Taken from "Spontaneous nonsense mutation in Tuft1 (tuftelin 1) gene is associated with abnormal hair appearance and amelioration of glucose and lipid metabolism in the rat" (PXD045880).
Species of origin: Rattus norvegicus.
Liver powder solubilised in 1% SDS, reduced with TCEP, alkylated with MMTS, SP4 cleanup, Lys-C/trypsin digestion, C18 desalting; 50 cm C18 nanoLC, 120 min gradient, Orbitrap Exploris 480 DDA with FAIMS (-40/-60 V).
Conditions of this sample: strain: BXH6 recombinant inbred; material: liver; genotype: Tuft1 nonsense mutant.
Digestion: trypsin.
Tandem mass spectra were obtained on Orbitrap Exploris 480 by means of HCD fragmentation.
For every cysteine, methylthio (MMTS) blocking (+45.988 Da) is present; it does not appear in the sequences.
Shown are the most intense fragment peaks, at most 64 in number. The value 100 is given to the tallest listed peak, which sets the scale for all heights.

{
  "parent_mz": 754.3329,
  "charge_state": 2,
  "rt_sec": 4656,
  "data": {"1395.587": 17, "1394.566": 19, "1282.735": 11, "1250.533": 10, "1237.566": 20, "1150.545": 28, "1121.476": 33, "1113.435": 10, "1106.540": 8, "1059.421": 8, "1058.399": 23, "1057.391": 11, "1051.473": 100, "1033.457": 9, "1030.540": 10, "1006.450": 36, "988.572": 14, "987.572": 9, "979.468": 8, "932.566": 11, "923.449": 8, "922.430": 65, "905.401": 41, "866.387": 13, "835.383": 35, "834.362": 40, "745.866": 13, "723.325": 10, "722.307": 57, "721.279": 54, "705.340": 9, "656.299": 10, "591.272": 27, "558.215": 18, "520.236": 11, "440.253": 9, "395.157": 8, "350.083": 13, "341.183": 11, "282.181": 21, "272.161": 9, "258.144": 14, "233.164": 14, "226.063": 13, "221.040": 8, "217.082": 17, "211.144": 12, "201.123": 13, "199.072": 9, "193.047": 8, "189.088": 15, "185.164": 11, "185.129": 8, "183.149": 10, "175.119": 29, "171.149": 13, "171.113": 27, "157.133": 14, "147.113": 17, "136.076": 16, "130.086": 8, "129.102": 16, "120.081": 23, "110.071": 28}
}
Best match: LGSEDTAIYYCAR (0.99)
PTMs: only the fixed ones
Elemental formula: C64H98N16O22S2
Theoretical neutral mass: 1506.6483 Da
Error: +2.0 ppm
Share of listed intensity explained: 28%
Bonds covered: 11 of 12
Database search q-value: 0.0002
Residues the ladder does not order: C11-A12
Marked peaks: immonium Y at 136.08, b2 at 171.11, y1 at 175.12, b3 at 258.14, y3 at 395.16, y4 at 558.22, y5 at 721.28, y6 at 834.36, y7 at 905.40, y8 at 1006.45, y9 at 1121.48, y10 at 1250.53, y12 at 1394.57